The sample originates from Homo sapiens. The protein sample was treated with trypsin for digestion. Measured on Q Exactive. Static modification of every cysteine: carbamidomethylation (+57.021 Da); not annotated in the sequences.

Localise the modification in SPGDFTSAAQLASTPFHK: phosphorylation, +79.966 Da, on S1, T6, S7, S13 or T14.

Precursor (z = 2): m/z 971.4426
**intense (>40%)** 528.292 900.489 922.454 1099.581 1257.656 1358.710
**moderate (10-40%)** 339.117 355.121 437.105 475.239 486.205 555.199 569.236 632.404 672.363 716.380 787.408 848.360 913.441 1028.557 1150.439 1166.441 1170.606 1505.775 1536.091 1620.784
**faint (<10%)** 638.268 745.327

S1 carries the modification: S[Phospho]PGDFTSAAQLASTPFHK. Take y13 at 1358.710, y14 at 1505.775 and y15 at 1620.784: this evidence fits S1 and not T6. A modification at S1 accounts for y12 at 1257.656, y13 at 1358.710 and y15 at 1620.784, whereas one at S7 does not. When tested against y10 at 1099.581, y12 at 1257.656 and y13 at 1358.710, the placement at S1 holds and the placement at S13 does not.

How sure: 99%
Peak annotations:
437.11	b4
486.21	b5-H3PO4
528.29	y4
716.38	y6
745.33	b8-H3PO4
787.41	y7
900.49	y8
922.45	p-H3PO4++
1028.56	y9
1099.58	y10
1170.61	y11
1257.66	y12
1358.71	y13
1505.78	y14
1620.78	y15